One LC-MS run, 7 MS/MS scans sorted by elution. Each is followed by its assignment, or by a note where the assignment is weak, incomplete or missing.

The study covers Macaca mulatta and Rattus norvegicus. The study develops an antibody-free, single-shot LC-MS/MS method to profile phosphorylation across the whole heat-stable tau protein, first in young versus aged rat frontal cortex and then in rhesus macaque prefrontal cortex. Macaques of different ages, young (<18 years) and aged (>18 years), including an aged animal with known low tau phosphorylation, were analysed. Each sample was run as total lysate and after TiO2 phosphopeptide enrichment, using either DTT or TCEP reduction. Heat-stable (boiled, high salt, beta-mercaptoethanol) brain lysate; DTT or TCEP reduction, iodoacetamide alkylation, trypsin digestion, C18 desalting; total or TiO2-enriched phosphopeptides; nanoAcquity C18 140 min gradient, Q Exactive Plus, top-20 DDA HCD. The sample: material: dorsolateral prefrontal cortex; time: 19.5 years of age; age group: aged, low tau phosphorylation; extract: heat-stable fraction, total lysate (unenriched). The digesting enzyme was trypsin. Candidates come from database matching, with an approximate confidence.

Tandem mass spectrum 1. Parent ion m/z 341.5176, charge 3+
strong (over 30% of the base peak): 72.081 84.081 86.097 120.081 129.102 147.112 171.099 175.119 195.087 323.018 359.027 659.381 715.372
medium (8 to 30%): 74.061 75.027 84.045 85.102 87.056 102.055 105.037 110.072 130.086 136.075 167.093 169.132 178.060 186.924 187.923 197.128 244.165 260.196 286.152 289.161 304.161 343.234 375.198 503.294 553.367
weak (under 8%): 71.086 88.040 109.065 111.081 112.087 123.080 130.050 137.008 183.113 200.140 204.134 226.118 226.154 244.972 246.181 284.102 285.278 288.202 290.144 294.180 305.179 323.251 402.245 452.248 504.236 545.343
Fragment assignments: y1 (175.119); y2 (289.161); y3 (402.245); y4 (503.294); y6 (715.372); immonium T (74.061); immonium L/I (86.097); immonium N (87.056); immonium D (88.040); immonium H (110.072); immonium R-NH3 (112.087)
Ranked matches:
1. LGHPDTLNR - 0.98
Error: +0.5 ppm
Protein: Protein S100 (S100A9, F7F8G8)
Taxon: Macaca mulatta
Residues whose order the peaks leave open: L1-H3, P4-D5

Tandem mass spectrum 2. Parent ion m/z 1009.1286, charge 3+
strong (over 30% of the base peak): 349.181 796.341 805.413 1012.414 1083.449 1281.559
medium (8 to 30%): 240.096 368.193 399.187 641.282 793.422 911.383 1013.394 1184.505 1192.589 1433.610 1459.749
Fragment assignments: y3 (349.181); y8 (796.341); y9 (911.383); y10 (1012.414); y11 (1083.449); y12 (1184.505); y13 (1281.559); y13++ (641.282); b2-H2O (240.096); b3-H2O (368.193); b7-H2O (793.422); b11-NH3 (1192.589); b14-NH3 (1459.749); internal PAET (399.187)
Ranked matches:
1. QEKPAEKPAETPVATS[+79.9663]PTATDSTSGDSSR - 0.80
2. QEKPAEKPAET[+79.9663]PVATSPTATDSTSGDSSR - 0.05
The fragments leave the site open.
Protein: UV excision repair protein RAD23 (RAD23B, H9YX93)
Taxon: Macaca mulatta

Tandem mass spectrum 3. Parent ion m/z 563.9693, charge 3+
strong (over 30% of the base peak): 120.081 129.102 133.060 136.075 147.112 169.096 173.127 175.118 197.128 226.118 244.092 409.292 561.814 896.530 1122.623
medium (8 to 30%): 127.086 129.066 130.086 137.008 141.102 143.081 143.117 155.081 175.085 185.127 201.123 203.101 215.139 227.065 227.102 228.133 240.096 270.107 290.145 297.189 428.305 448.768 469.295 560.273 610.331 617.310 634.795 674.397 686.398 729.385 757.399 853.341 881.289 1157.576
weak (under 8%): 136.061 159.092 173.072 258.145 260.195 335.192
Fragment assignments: y1 (175.118); y6 (686.398); y8 (896.530); y8++ (448.768); y10 (1122.623); y10++ (561.814); b2 (244.092); b2-NH3 (227.065); internal GPA (226.118)
Ranked matches:
1. DQGPAVPEPLKTQGPR - 0.90
Error: +0.9 ppm
Residues whose order the peaks leave open: D1-Q2, G3-V6, P7-E8, P9-L10, K11-P15

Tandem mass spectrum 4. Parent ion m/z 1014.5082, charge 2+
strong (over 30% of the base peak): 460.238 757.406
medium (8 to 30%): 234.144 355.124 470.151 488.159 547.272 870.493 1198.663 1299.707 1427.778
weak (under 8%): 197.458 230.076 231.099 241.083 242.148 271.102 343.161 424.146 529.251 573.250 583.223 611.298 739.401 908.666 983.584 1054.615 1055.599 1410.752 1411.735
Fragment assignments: y2 (234.144); y4 (460.238); y5 (547.272); y7 (757.406); y8 (870.493); y9 (983.584); y10 (1054.615); y12 (1198.663); y13 (1299.707); y14 (1427.778); b4 (488.159); y5-H2O (529.251); y7-H2O (739.401); y14-NH3 (1410.752); b2-H2O (241.083); b3-H2O (355.124); b4-H2O (470.151); a2 (231.099); internal ND (230.076); internal IQ (242.148); internal NDI (343.161); internal PLSPES (611.298)
Ranked matches:
1. EENDIQTGSALLPLSPESK - 0.99
Error: -2.0 ppm
Residues whose order the peaks leave open: E1-D4, G8-S9, P13-L14, P16-E17, S18-K19

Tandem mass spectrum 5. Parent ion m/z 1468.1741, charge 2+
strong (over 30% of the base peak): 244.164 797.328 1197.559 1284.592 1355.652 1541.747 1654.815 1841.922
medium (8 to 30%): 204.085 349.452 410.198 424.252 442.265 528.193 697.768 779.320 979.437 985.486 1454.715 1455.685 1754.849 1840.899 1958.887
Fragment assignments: y2 (244.164); y4 (442.265); y9 (985.486); y11 (1197.559); y12 (1284.592); y13 (1355.652); y14 (1454.715); y15 (1541.747); y16 (1654.815); y18 (1840.899); y4-H2O (424.252); b8-H3PO4 (797.328); internal PDDAE (528.193)
Ranked matches:
1. SLS[+79.9663]PDDAESLSVLSVASPDTANQEPTPK - 0.65
2. S[+79.9663]LSPDDAESLSVLSVASPDTANQEPTPK - 0.20
The fragments leave the site open.

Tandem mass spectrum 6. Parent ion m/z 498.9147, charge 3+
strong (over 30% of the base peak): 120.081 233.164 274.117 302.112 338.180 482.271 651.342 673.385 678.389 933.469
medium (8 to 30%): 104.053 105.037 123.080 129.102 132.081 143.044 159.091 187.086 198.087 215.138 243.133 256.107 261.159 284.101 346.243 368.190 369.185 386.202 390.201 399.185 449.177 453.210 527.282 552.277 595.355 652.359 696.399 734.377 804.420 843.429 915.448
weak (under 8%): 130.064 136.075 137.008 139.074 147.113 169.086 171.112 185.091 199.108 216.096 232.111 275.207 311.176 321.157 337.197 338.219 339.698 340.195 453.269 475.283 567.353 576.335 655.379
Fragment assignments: y1 (147.113); y2 (275.207); y3 (346.243); y4 (475.283); y5 (576.335); y6 (673.385); y6++ (337.197); y7 (804.420); y8 (933.469); b2 (302.112); b3 (449.177); y1-H2O (129.102); y6-H2O (655.379); y8-H2O (915.448); b2-H2O (284.101); a2 (274.117); internal FIE (390.201); internal PTEA (399.185); internal PTEAK (527.282); immonium M (104.053); immonium F (120.081); immonium W (159.091)
Ranked matches:
1. DWFIEMPTEAKK - 0.99
Error: -0.1 ppm
Residues whose order the peaks leave open: D1-W2
Probably mixed in: RPDLLTM[+15.9949]VVDYR [z=3] - y2 (338.180); b3 (369.185); y3 (453.210); b4 (482.271); y4 (552.277); b5 (595.355); y5 (651.342); b6 (696.399)

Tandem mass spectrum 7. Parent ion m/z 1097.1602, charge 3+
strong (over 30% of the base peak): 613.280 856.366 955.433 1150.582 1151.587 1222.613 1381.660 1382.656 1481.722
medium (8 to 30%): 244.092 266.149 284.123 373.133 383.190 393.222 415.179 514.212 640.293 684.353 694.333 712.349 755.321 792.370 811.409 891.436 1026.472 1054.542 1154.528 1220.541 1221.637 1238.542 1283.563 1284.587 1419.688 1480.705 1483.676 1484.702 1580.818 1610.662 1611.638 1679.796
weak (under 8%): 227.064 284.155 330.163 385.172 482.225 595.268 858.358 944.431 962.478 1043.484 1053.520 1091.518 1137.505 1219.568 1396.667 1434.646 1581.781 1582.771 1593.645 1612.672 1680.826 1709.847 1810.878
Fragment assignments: y4 (482.225); y6 (640.293); y7 (755.321); y8 (856.366); y9 (955.433); y10 (1026.472); y11 (1154.528); y12 (1283.563); y13 (1396.667); y14 (1483.676); y15 (1582.771); y16 (1679.796); b2 (244.092); b3 (373.133); b14 (1610.662); y8-CH4SO (792.370); y9-CH4SO (891.436); y10-CH4SO (962.478); y11-NH3 (1137.505); y12-CH4SO (1219.568); y14-CH4SO (1419.688); b2-NH3 (227.064); b14-NH3 (1593.645); internal SLE (330.163); internal PTTD (415.179)
Ranked matches:
1. DQEPTTDMSKQDSFPVSLEQAVTDSAM[+15.9949]TSK - 0.90
Error: -1.9 ppm
Residues whose order the peaks leave open: D1-Q2, P4-F14, S25-A26, M27-K30
Probably mixed in: VPADTEVVC[+57.0215]APPTAYIDFAR [z=2] - b4 (383.190); y3 (393.222); b6 (613.280); b7 (712.349); b8 (811.409); y10 (1150.582)